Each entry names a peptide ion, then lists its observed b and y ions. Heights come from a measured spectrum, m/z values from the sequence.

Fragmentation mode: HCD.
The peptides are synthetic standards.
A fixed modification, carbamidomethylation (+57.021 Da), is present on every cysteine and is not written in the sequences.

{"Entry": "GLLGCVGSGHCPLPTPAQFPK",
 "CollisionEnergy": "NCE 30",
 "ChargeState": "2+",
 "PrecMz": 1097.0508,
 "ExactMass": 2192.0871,
 "mz_values": [147.113, 244.166, 391.234, 687.382, 797.396, 885.483, 926.945, 938.451, 955.456, 1011.998, 1095.620, 1098.482, 1255.650, 1308.619, 1392.709, 1449.731, 1506.719, 1593.784],
 "intensity_values": [7, 100, 48, 72, 8, 76, 7, 23, 22, 7, 59, 51, 23, 43, 9, 7, 10, 7],
 "annotation": ["y1", "y2", "y3", "y6", "y15^2", "y8", "y17^2", "b10", "y18^2", "y19^2", "y10", "b11", "y11", "b13", "y12", "y13", "b15", "y15"]}

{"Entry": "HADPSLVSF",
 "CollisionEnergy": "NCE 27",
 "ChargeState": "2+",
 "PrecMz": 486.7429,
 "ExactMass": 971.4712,
 "mz_values": [166.086, 209.103, 253.118, 311.153, 324.130, 352.187, 360.687, 404.203, 508.215, 621.299, 720.367, 807.400],
 "intensity_values": [52, 5, 100, 2, 20, 3, 5, 11, 14, 90, 72, 15],
 "annotation": ["y1", "b2", "y2", "b6^2", "b3", "y3", "b7^2", "b8^2", "b5", "b6", "b7", "b8"]}

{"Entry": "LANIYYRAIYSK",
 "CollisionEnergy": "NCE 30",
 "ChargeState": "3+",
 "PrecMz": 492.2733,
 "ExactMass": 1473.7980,
 "mz_values": [147.113, 185.128, 234.145, 299.171, 397.208, 450.751, 532.282, 581.329, 588.824, 645.846, 681.364, 894.483, 900.494, 965.520, 1063.557],
 "intensity_values": [9, 23, 19, 10, 12, 6, 25, 2, 18, 100, 74, 5, 7, 4, 15],
 "annotation": ["y1", "b2", "y2", "b3", "y3", "y7^2", "y8^2", "y5", "y9^2", "y10^2", "y11^2", "b7", "y7", "b8", "y8"]}

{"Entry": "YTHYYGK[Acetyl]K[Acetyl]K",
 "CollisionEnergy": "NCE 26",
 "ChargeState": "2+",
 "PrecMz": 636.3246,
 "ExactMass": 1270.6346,
 "mz_values": [147.113, 265.118, 317.218, 402.177, 504.269, 544.345, 554.793, 565.241, 707.409, 728.304, 870.472, 955.431, 1007.531, 1108.579, 1125.536],
 "intensity_values": [4, 3, 8, 23, 100, 14, 21, 9, 33, 4, 41, 4, 13, 1, 5],
 "annotation": ["y1", "b2", "y2", "b3", "y7^2", "y4", "y8^2", "b4", "y5", "b5", "y6", "b7", "y7", "y8", "b8"]}

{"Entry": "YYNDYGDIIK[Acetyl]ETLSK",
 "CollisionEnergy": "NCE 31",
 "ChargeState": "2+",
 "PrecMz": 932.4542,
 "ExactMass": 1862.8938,
 "mz_values": [147.113, 234.145, 327.134, 347.229, 441.177, 448.277, 556.204, 577.319, 719.267, 747.425, 776.289, 860.509, 891.316, 973.593, 1088.620, 1145.641, 1308.705, 1423.731, 1537.774, 1700.838],
 "intensity_values": [7, 24, 42, 12, 11, 31, 30, 34, 2, 66, 1, 55, 5, 24, 20, 100, 39, 23, 29, 1],
 "annotation": ["y1", "y2", "b2", "y3", "b3", "y4", "b4", "y5", "b5", "y6", "b6", "y7", "b7", "y8", "y9", "y10", "y11", "y12", "y13", "y14"]}

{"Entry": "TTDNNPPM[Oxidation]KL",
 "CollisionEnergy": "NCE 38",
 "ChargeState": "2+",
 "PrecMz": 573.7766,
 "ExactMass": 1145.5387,
 "mz_values": [132.102, 203.103, 260.197, 301.173, 318.130, 407.232, 432.173, 504.285, 546.215, 601.338, 715.381, 829.424, 944.451, 1045.498],
 "intensity_values": [2, 21, 23, 1, 5, 10, 4, 29, 4, 100, 5, 4, 10, 1],
 "annotation": ["y1", "b2", "y2", "y5^2", "b3", "y3", "b4", "y4", "b5", "y5", "y6", "y7", "y8", "y9"]}

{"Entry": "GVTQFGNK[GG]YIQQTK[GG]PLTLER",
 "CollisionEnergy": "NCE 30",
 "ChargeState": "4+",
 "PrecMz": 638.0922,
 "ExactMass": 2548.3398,
 "mz_values": [157.097, 175.119, 258.145, 304.162, 364.719, 386.203, 417.246, 485.788, 518.293, 533.272, 536.311, 631.377, 664.370, 673.032, 720.912, 722.055, 728.430, 790.397, 792.417, 798.424, 802.444, 831.447, 923.513, 946.474, 970.568, 1009.045, 1071.616, 1082.579, 1109.537, 1199.674, 1327.733],
 "intensity_values": [15, 6, 4, 4, 12, 2, 6, 7, 19, 3, 4, 7, 5, 1, 4, 4, 100, 2, 3, 5, 6, 1, 2, 2, 8, 4, 10, 9, 3, 4, 3],
 "annotation": ["b2", "y1", "b3", "y2", "y6^2", "b4", "y3", "y7^2", "y4", "b5", "y8^2", "y5", "y10^2", "y15^3", "y11^2", "y16^3", "y6", "b13^2", "b19^3", "y18^3", "y12^2", "y19^3", "y13^2", "b8", "y7", "y15^2", "y8", "y16^2", "b9", "y9", "y10"]}

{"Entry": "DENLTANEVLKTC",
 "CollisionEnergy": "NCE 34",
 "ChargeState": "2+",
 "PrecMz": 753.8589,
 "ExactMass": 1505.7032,
 "mz_values": [179.048, 245.077, 280.096, 359.120, 408.191, 472.204, 521.275, 573.251, 620.344, 644.289, 749.386, 758.332, 863.429, 887.374, 934.466, 986.443, 1035.514, 1148.598, 1262.641],
 "intensity_values": [40, 80, 68, 100, 85, 18, 38, 10, 17, 4, 8, 2, 14, 5, 18, 2, 27, 4, 2],
 "annotation": ["y1", "b2", "y2", "b3", "y3", "b4", "y4", "b5", "y5", "b6", "y6", "b7", "y7", "b8", "y8", "b9", "y9", "y10", "y11"]}